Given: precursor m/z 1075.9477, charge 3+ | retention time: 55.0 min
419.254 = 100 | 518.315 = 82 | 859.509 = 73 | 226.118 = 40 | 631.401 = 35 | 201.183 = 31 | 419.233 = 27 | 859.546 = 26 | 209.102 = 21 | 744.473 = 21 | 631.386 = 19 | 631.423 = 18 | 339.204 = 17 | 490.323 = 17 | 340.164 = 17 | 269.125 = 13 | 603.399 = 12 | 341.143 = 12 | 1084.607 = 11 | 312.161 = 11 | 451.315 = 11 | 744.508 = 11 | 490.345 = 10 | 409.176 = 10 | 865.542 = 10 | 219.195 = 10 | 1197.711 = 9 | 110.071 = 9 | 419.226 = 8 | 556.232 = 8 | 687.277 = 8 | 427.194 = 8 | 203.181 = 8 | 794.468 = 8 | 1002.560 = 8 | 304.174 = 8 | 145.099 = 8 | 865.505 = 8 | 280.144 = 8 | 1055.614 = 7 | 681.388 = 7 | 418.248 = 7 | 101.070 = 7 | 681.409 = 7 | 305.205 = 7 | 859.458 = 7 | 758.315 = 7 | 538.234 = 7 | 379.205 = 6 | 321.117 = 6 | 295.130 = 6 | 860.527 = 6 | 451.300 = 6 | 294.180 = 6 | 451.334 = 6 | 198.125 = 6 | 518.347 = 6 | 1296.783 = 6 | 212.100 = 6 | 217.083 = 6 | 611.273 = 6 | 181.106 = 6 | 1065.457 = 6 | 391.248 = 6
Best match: (itraq8)-NVLLDPQLVPGGGASEMAVAHALTEK(itraq8)
Confidence in the match: probable
Modified residues: an iTRAQ 8-plex tag on the N-terminus and an iTRAQ 8-plex tag on K26; Elemental formula: C128[13C]14H237N37[15N]2O43S; Calculated monoisotopic mass: 3224.7689 Da; Precursor error: +16.2 ppm; Matched intensity: 47%; Bond coverage: 9 of 25; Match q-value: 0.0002; Species: Rattus norvegicus
Peak assignments:
101.07: immonium Q
110.07: immonium H
212.10: internal PGG
269.13: internal PGGG
339.20: internal PQL
341.14: internal DPQ
379.21: internal AVAH
419.25: b1
427.19: internal PGGGAS
451.32: y1
490.32: a2
518.32: b2
631.40: b3
681.41: y3
859.51: b5
865.54: y5
1055.61: y7-H2O
1197.71: b8
1296.78: b9

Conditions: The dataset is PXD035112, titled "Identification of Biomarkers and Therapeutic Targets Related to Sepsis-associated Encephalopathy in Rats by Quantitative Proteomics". Sample from Rattus norvegicus. The study looks for brain proteins altered in sepsis-associated encephalopathy in a rat model. Rats got cecal ligation and puncture (CLP) or sham surgery, whole brains were taken 24 h later, and pooled brain lysates from both groups were compared by isobaric-labelled quantitative proteomics. Conditions of this sample: strain: Sprague-Dawley; material: whole brain tissue; time: 24 h after surgery; mixed groups: cecal ligation and puncture sepsis and sham surgery. The peptides result from digestion with trypsin. These spectra were measured on TripleTOF 5600.